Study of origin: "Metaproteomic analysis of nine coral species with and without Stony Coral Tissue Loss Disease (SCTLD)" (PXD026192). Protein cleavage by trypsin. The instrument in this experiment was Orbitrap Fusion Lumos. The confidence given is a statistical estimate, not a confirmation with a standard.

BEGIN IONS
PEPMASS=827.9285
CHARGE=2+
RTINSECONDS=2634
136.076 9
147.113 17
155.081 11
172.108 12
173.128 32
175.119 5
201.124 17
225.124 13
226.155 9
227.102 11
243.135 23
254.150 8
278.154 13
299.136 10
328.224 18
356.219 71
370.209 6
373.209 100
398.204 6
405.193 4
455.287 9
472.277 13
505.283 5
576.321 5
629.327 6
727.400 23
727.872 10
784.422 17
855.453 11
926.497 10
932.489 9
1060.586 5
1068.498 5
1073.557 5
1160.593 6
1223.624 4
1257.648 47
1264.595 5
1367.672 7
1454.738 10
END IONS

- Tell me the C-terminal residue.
  Lysine, K.

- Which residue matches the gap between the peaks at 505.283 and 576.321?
  Here the gap is 71.038, a match for alanine (A) with its residue mass of 71.037.

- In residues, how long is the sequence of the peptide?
  Its length is 15 residues.

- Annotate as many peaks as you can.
  147.113 (y1) | 278.154 (y2) | 505.283 (y4) | 576.321 (y5) | 932.489 (y8) | 1060.586 (y9) | 1223.624 (y10) | 1454.738 (y13) | 727.872 (y13++) | 201.124 (b2) | 1264.595 (b12) | 173.128 (a2) | 136.076 (Y immonium)

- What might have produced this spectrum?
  {"TVSSGYKDQLANLMK": "99%"}

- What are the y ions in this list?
  y1, y2, y4, y5, y8, y9, y10 and y13.

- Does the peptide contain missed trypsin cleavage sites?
  The peptide has 1, after K7.